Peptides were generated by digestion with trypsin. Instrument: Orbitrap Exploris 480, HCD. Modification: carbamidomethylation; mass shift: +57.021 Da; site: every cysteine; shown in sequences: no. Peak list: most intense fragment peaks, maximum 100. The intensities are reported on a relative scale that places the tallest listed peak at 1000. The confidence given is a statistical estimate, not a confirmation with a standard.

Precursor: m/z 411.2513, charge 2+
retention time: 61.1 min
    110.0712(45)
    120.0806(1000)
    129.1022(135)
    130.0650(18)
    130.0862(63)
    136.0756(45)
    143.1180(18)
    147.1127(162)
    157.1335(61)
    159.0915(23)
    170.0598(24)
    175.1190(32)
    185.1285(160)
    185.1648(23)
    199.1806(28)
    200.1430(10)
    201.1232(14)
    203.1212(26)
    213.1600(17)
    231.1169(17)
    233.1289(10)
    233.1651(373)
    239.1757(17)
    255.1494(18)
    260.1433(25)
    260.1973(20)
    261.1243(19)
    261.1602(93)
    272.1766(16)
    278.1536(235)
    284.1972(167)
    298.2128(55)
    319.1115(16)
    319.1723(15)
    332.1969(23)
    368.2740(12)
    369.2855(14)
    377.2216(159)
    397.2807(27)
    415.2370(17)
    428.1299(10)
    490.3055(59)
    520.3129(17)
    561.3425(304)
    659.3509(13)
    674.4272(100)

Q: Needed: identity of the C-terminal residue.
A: K, that is, lysine.

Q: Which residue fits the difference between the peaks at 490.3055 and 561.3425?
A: The gap amounts to 71.0370; the matching residue is alanine (A) at residue mass 71.0371.

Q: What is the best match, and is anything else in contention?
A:
* FLAIVMK | 0.99

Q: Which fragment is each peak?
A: 120.08 (immonium F), 233.17 (a2), 561.34 (y5), 278.15 (y2), 284.20 (internal AIV), 147.11 (y1), 185.13 (internal LA), 377.22 (y3), 129.10 (y1-18), 674.43 (y6), 261.16 (b2), 130.09 (y1-17), 157.13 (internal LA-28), 490.31 (y4), 298.21 (internal LAI), 397.28 (internal LAIV), 203.12 (internal VM-28), 260.14 (y2-18), 332.20 (b3), 185.16 (internal IV-28), 261.12 (y2-17), 213.16 (internal IV), 415.24 (internal AIVM), 231.12 (internal VM)

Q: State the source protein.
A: Cupin domain-containing protein (GQ588_09190, A0A857DK86), residues 177 to 183.

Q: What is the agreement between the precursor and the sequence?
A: The error is 0.0 ppm, given a calculated m/z of 411.2513.